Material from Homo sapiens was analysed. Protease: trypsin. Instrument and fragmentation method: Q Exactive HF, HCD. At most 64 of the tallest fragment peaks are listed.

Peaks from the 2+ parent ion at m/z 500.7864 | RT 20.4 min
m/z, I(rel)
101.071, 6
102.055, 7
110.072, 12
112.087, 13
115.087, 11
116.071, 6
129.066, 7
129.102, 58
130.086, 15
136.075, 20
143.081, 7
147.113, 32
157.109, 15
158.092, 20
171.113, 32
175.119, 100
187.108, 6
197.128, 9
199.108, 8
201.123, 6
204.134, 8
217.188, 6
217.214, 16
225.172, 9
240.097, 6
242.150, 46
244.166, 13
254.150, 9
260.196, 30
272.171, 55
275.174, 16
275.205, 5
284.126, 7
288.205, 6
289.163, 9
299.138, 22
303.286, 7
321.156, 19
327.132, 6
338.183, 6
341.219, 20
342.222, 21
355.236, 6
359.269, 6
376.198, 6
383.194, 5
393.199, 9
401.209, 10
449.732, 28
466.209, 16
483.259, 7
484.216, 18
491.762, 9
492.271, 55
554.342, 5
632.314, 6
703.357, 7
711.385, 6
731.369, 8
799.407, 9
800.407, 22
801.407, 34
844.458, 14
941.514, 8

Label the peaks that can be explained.
175.119 y1, 376.198 y4, 632.314 y7, 731.369 y8, 844.458 y9, 554.342 b5, 157.109 y1-H2O, 158.092 y1-NH3, 492.271 p-NH3(2+), 112.087 immonium R-NH3

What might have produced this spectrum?
1. RLVNAAGSGR, confident

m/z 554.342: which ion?
That peak, m/z 554.342, is b5: the first 5 residues (RLVNA), charge 1+.

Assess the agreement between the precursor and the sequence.
Theory gives m/z 500.7860; the error is then +0.9 ppm.

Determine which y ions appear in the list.
y1, y4, y7, y8 and y9.